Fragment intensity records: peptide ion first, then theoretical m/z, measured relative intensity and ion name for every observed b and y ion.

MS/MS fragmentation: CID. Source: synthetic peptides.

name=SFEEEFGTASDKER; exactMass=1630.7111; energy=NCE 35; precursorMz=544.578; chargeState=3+
MZ=235.108; rel_int=8.0; ion=b2
MZ=364.150; rel_int=2.0; ion=b3
MZ=432.257; rel_int=3.0; ion=y3
MZ=505.749; rel_int=3.0; ion=y9++
MZ=570.270; rel_int=5.0; ion=y10++
MZ=634.791; rel_int=19.0; ion=y11++
MZ=699.313; rel_int=100.0; ion=y12++
MZ=772.847; rel_int=1.0; ion=y13++

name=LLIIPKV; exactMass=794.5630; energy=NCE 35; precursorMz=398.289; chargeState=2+
MZ=227.175; rel_int=45.0; ion=b2
MZ=285.205; rel_int=3.0; ion=y5++
MZ=339.749; rel_int=2.0; ion=b6++
MZ=340.259; rel_int=11.0; ion=b3
MZ=341.747; rel_int=3.0; ion=y6++
MZ=343.234; rel_int=11.0; ion=y3
MZ=453.344; rel_int=4.0; ion=b4
MZ=456.318; rel_int=18.0; ion=y4
MZ=569.402; rel_int=100.0; ion=y5
MZ=678.491; rel_int=2.0; ion=b6
MZ=682.486; rel_int=2.0; ion=y6

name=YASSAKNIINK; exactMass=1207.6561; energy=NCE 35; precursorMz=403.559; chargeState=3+
MZ=147.113; rel_int=2.0; ion=y1
MZ=235.108; rel_int=13.0; ion=b2
MZ=261.156; rel_int=2.0; ion=y2
MZ=374.240; rel_int=5.0; ion=y3
MZ=444.269; rel_int=5.0; ion=y8++
MZ=480.209; rel_int=2.0; ion=b5
MZ=487.324; rel_int=3.0; ion=y4
MZ=487.785; rel_int=100.0; ion=y9++
MZ=523.304; rel_int=19.0; ion=y10++
MZ=601.367; rel_int=2.0; ion=y5

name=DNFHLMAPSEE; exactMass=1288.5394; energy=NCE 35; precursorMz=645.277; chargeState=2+
MZ=277.103; rel_int=2.0; ion=y2
MZ=314.148; rel_int=3.0; ion=b5++
MZ=364.135; rel_int=2.0; ion=y3
MZ=461.188; rel_int=82.0; ion=y4
MZ=507.229; rel_int=1.0; ion=b9++
MZ=514.204; rel_int=6.0; ion=b4
MZ=530.742; rel_int=3.0; ion=y9++
MZ=532.225; rel_int=32.0; ion=y5
MZ=571.750; rel_int=20.0; ion=b10++
MZ=587.763; rel_int=2.0; ion=y10++
MZ=627.289; rel_int=14.0; ion=b5
MZ=663.265; rel_int=1.0; ion=y6
MZ=758.329; rel_int=36.0; ion=b6
MZ=829.366; rel_int=100.0; ion=b7
MZ=913.408; rel_int=1.0; ion=y8
MZ=926.419; rel_int=5.0; ion=b8
MZ=1013.451; rel_int=6.0; ion=b9
MZ=1060.477; rel_int=1.0; ion=y9
MZ=1142.494; rel_int=10.0; ion=b10

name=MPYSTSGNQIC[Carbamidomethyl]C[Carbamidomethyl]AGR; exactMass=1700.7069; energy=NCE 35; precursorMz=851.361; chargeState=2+
MZ=303.178; rel_int=9.3; ion=y3
MZ=392.164; rel_int=38.9; ion=b3
MZ=432.694; rel_int=3.7; ion=y7++
MZ=463.208; rel_int=24.1; ion=y4
MZ=479.196; rel_int=9.3; ion=b4
MZ=518.227; rel_int=5.6; ion=y9++
MZ=561.743; rel_int=3.7; ion=y10++
MZ=580.244; rel_int=11.1; ion=b5
MZ=612.266; rel_int=3.7; ion=y11++
MZ=623.239; rel_int=100.0; ion=y5
MZ=655.782; rel_int=7.4; ion=y12++
MZ=667.276; rel_int=5.6; ion=b6
MZ=724.297; rel_int=3.7; ion=b7
MZ=736.323; rel_int=55.6; ion=y6
MZ=737.314; rel_int=22.2; ion=y13++
MZ=785.840; rel_int=75.9; ion=y14++
MZ=838.340; rel_int=13.0; ion=b8
MZ=864.381; rel_int=27.8; ion=y7
MZ=966.399; rel_int=11.1; ion=b9
MZ=978.424; rel_int=27.8; ion=y8
MZ=1035.446; rel_int=74.1; ion=y9
MZ=1079.483; rel_int=20.4; ion=b10
MZ=1122.478; rel_int=88.9; ion=y10
MZ=1223.526; rel_int=40.7; ion=y11
MZ=1239.513; rel_int=9.3; ion=b11
MZ=1310.558; rel_int=70.4; ion=y12
MZ=1399.544; rel_int=3.7; ion=b12
MZ=1470.581; rel_int=9.3; ion=b13
MZ=1473.621; rel_int=22.2; ion=y13
MZ=1527.603; rel_int=3.7; ion=b14